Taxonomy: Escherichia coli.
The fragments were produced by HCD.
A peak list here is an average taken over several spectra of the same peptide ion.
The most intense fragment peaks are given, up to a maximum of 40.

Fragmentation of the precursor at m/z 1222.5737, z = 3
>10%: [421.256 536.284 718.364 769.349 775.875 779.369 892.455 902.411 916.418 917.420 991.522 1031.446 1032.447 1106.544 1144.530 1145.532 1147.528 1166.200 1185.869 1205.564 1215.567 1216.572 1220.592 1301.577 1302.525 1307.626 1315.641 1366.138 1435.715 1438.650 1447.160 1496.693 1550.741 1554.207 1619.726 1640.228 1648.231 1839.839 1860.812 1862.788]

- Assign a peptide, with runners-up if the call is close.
  IGSLGMDVYENERDLFFEDKSNDVIQDDVFR
Chance of being right: 99%

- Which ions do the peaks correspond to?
  y3 421.256, y4 536.284, y12++ 718.364, y13++ 775.875, y6 779.369, y7 892.455, y8 991.522, y9 1106.544, precursor-H2O+++ 1216.572, y10 1220.592, y11 1307.626, y12 1435.715, y23-NH3++ 1438.650, y23++ 1447.160, y24++ 1496.693, y13 1550.741, y25++ 1554.207, y26++ 1619.726, y27++ 1648.231, b16 1839.839

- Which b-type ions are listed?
  b16.

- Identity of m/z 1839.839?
  Ion: b16. m/z: 1839.839. Corresponds to the first 16 residues (IGSLGMDVYENERDLF), charge 1+.

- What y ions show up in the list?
  y3, y4, y6, y7, y8, y9, y10, y11, y12, y13, y23, y24, y25, y26 and y27.

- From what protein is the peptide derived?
  D-lactate dehydrogenase (ldhA, P52643), residues 252 to 282.